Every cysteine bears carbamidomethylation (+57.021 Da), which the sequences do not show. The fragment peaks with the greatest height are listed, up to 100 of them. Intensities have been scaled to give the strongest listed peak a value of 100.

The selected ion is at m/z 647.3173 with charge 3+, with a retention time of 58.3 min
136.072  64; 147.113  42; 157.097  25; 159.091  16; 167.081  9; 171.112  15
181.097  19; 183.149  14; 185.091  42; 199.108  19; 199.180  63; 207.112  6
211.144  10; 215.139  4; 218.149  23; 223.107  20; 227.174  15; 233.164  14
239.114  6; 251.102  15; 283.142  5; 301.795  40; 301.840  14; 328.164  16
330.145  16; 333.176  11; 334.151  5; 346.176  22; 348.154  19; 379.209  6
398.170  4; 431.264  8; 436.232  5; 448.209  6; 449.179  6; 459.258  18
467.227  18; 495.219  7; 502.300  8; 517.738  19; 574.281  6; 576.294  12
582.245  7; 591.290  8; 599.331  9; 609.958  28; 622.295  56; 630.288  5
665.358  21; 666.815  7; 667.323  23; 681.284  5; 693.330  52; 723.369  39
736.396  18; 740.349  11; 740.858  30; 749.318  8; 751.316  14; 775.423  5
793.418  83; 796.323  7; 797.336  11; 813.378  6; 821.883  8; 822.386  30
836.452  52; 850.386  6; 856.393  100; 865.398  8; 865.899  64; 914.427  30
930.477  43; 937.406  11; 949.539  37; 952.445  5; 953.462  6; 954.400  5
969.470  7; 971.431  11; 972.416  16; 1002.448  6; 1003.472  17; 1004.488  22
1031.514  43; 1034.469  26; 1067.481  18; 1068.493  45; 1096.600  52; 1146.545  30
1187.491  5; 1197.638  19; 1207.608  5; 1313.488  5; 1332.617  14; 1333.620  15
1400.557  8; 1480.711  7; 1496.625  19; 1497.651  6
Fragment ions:
ion	m/z
y1+	147.113
y2+	218.149
y5+	502.300
y6+	665.358
y7+	736.396
y8+	793.418
y9+	930.477
y10+	1031.514
y11+	1146.545
y12+	1332.617
y12++	666.815
y13++	740.349
y14++	821.883
y15++	865.398
b2+	211.144
y14-NH3++	813.378
y15-H2O++	856.393
a2+	183.149
int PSY-H2O	330.145
int PSY	348.154
int SYF	398.170
int FWD	449.179
int PSYF	495.219
int PSYFWD	796.323
immonium W	159.091
y12+ M+1	1333.620
Suggested sequence: IPSYFWDTHGAYGNLAK, 0.99
Modifications: none
Calculated mass: 1938.9264 Da
Intensity explained: 29%
Bond coverage: 13 of 16
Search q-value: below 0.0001
Protein: Peptide hydrolase (SMACR_02942, A0A8S8ZYI8)
Protein positions: 255-271
Taxon: Sordaria macrospora
Measured neutral mass: 1938.930 Da
Stretches of unproven order: I1-P2, G13-L15
Further peaks fit a co-eluting peptide: IEEELGDNAIYAGENFR, charge 3, m/z 647.31; its peaks: y3+ 436.232, y5+ 622.295, y6+ 693.330, y8+ 969.470, b9+ 971.431

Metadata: The sample was sourced from Sordaria macrospora. Conditions of this sample: strain: R19027 (wild type); genotype: wild type; genome: PRJNA391581; material: mycelium; time: 7 days; medium: BMM liquid medium; method: trypsin digestion, pH 8. Enzyme: trypsin.